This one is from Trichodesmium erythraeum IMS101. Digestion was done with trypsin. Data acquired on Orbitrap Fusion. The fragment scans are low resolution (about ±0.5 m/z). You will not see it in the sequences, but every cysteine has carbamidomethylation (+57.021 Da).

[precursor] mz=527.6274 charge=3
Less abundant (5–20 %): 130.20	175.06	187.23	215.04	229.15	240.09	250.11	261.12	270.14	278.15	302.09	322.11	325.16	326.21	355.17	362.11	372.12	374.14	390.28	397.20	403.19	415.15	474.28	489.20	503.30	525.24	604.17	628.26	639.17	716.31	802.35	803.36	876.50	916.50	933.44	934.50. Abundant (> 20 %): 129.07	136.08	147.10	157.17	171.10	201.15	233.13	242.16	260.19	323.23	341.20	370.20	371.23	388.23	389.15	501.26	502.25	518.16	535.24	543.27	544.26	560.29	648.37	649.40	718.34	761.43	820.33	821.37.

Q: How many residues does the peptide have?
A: Number of residues: 13.

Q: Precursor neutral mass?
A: In daltons, 1579.860, from (m/z − 1.00728) × 3.

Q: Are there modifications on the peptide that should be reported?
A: No, nothing to report.

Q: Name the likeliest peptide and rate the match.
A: NYKELGDLFIQLK
Est. probability: 0.99

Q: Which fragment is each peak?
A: [(129.07, "y1-H2O"), (136.08, "imm(Y)"), (147.10, "y1"), (242.16, "y2-H2O"), (250.11, "a2"), (260.19, "y2"), (278.15, "b2"), (370.20, "y3-H2O"), (371.23, "y3-NH3"), (388.23, "y3"), (389.15, "b3-NH3"), (390.28, "b3-NH3 13C"), (501.26, "y4"), (502.25, "y4 13C"), (518.16, "b4-NH3"), (535.24, "b4"), (648.37, "y5"), (649.40, "y5 13C"), (718.34, "b12²⁺"), (761.43, "y6"), (802.35, "b7-H2O"), (820.33, "b7"), (876.50, "y7"), (933.44, "b8 or y8")]

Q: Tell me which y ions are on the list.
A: y1, y2, y3, y4, y5, y6 and y7.

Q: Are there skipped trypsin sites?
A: The number of missed sites is 1: after K3.

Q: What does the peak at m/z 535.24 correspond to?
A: The peak at m/z 535.24 is assigned to b4, which represents the first 4 residues (NYKE), charge 1+.

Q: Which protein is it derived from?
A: TPR repeat (Tery_4723, Q10VN9), residues 117 to 129.